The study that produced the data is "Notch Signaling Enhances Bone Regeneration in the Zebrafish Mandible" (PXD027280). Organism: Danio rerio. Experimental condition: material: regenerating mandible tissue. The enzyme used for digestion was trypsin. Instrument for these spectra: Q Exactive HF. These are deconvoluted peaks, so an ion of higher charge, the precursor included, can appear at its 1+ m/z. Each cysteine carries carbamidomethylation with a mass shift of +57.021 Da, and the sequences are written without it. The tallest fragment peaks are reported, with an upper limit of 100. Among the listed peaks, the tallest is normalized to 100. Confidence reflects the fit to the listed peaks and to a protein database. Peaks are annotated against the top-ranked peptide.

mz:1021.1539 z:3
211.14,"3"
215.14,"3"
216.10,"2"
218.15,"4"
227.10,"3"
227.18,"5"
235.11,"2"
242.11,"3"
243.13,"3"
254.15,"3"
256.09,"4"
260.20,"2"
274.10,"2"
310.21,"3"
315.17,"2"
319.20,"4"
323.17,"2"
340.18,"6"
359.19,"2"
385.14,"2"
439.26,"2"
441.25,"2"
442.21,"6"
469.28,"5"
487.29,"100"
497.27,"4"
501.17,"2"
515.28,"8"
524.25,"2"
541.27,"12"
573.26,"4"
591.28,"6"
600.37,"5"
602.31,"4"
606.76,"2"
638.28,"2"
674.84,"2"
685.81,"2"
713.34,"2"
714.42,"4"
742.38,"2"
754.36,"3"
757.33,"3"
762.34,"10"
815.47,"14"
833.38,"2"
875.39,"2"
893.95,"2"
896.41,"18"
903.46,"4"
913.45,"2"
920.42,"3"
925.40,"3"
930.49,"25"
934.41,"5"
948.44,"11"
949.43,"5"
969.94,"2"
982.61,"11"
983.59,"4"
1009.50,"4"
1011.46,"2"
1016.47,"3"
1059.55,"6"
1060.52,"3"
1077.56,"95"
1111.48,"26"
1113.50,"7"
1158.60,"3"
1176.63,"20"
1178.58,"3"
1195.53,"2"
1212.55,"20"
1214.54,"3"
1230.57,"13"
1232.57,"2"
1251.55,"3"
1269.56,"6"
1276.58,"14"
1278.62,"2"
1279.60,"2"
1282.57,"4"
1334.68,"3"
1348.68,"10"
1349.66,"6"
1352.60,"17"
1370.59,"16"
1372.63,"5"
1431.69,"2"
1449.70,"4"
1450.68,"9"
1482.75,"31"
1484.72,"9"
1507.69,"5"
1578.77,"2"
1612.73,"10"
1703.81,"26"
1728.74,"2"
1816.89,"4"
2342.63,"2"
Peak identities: 218.15 [y2+ +AK]; 319.20 [y3+ +T]; 487.29 [y5+ +PA]; 600.37 [y6+ +I]; 714.42 [y7+ +N]; 815.47 [y8+ +T]; 930.49 [y9+ +D]; 1077.56 [y10+ +F]; 1176.63 [y11+ +V]; 1334.68 [y13+ +GT]; 1449.70 [y14+ +D]; 1578.77 [y15+ +E]; 1230.57 [y22++]; 315.17 [b3+ +KGE]; 515.28 [b5+ +TV]; 602.31 [b6+ +S]; 762.34 [b7+ +C]; 948.44 [b8+ +W]; 1111.48 [b9+ +Y]; 1212.55 [b10+ +T]; 606.76 [b10++]; 1269.56 [b11+ +G]; 1370.59 [b12+ +T]; 685.81 [b12++]; 1612.73 [b14+ +LE]; 469.28 [y5-H2O+]; 913.45 [y9-NH3+]; 1059.55 [y10-H2O+]; 1060.52 [y10-NH3+]; 1158.60 [y11-H2O+]; 1431.69 [y14-H2O+]; 497.27 [b5-H2O+]; 1195.53 [b10-NH3+]; 1251.55 [b11-H2O+]; 1352.60 [b12-H2O+]; 934.41 [b17-H2O++]; 1279.60 [b23-NH3++]; 211.14 [internal IP]; 215.14 [internal TL]; 216.10 [internal TN]; 243.13 [internal LE]
Putative peptide: KGETVSCWYTGTLEDGTVFDTNIPATAK, 0.99
Modified residues: only the fixed ones
Elemental formula: C134H205N33O47S
Calculated mass: 3060.4386 Da
Matched intensity: 62%
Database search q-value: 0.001
Taxon: Danio rerio
Residues whose order the peaks leave open: K1-E3, T4-V5, G16-T17, P24-A25, A27-K28